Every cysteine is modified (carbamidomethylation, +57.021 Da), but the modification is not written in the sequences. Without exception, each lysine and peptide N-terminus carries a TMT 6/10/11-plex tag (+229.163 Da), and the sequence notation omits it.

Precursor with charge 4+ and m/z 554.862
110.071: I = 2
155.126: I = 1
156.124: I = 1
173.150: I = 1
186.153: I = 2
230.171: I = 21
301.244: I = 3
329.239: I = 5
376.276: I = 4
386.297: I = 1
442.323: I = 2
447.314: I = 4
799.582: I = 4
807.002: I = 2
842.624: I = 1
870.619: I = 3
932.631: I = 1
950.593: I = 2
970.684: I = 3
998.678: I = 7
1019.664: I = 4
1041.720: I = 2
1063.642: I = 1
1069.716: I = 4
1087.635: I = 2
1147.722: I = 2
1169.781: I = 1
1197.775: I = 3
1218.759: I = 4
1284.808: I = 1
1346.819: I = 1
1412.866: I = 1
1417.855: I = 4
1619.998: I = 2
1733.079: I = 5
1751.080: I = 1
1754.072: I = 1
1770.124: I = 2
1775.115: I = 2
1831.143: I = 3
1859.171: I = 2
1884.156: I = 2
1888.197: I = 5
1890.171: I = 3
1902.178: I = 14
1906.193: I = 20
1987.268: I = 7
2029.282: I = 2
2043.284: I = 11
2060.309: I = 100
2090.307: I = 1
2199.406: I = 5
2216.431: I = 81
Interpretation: VLKAQAQSQKAK
Probability: 99%
Close rivals: none close
Modified residues: only the fixed ones
Backbone bonds with an ion: 11 of 11
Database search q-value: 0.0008
Protein: Large ribosomal subunit protein eL34 (RPL34, P49207)
Protein's organism: Homo sapiens
Precursor neutral mass: 2215.419 Da
Order not shown by the fragments: none
Assigned peaks: 230.171 (cleaved tag), 301.244 (a1), 329.239 (b1), 376.276 (y1), 442.323 (b2), 447.314 (y2), 799.582 (b3), 842.624 (a4), 870.619 (b4), 932.631 (y4), 970.684 (a5), 998.678 (b5), 1019.664 (y5), 1041.720 (a6), 1069.716 (b6), 1147.722 (y6), 1169.781 (a7), 1197.775 (b7), 1218.759 (y7), 1284.808 (b8), 1346.819 (y8), 1412.866 (b9), 1417.855 (y9), 1770.124 (b10), 1775.115 (y10), 1888.197 (y11), 2216.431 (parent)

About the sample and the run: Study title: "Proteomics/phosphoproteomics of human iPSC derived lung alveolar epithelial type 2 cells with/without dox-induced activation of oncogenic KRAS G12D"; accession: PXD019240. Derived from Homo sapiens. Conditions of this sample: strain: iPSC line with NKX2-1 GFP and SFTPC tdTomato reporters; material: iPSC-derived alveolar epithelial type 2 cells; genotype: doxycycline-inducible KRAS G12D in AAVS1; extract: whole proteome; tmt mix: doxycycline vs vehicle. Proteins were proteolysed with trypsin. Spectra were acquired on Q Exactive HF-X. Note that fragments of known charge are reported as if singly charged.